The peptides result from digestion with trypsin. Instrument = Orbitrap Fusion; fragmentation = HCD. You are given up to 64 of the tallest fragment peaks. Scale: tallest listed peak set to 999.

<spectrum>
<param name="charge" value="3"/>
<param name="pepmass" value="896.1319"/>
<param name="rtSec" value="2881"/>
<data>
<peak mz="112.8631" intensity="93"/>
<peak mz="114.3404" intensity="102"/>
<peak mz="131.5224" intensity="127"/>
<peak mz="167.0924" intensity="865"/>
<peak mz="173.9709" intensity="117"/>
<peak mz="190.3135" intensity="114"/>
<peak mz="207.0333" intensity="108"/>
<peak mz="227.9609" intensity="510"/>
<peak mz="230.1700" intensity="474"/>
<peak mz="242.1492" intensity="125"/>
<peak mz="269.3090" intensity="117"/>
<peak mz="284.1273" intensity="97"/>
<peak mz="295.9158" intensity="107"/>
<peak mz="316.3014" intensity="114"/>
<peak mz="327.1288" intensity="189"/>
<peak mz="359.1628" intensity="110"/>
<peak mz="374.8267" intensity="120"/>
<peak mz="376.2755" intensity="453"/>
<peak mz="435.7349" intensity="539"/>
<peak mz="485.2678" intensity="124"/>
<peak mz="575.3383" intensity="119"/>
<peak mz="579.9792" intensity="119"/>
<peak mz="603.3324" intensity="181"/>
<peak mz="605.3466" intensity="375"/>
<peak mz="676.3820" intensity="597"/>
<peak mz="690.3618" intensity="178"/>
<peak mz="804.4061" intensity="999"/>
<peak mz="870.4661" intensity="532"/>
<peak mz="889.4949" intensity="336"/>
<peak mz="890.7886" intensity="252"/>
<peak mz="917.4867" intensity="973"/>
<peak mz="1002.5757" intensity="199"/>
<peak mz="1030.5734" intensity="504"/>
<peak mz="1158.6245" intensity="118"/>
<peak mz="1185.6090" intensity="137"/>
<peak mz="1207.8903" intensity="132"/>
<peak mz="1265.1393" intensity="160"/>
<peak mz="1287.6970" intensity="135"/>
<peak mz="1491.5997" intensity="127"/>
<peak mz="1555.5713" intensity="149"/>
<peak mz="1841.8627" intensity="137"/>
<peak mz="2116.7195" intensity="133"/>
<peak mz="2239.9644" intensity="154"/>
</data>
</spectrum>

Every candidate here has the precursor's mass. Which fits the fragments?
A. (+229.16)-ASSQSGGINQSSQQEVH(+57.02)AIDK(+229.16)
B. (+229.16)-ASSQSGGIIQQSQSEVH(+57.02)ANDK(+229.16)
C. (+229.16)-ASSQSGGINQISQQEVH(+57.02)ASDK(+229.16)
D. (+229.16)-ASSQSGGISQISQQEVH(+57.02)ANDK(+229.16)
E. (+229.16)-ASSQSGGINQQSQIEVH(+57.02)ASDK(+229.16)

Answer: B
Ion types: b and y; matched: 5 for A, 13 for B, 5 for C, 10 for D and 5 for E.

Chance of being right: 90%
Peak identities: 804.4061 is b7; 917.4867 is b8; 676.3820 is y4; 435.7349 is y5^2; 870.4661 is y5; 1030.5734 is b9; 230.1700 is tag ion; 376.2755 is y1; 605.3466 is y3; 889.4949 is a8; 1002.5757 is a9; 603.3324 is b4; 690.3618 is b5; 1185.6090 is y8; 242.1492 is int(IQ); 485.2678 is y6^2; 575.3383 is a4; 1158.6245 is b10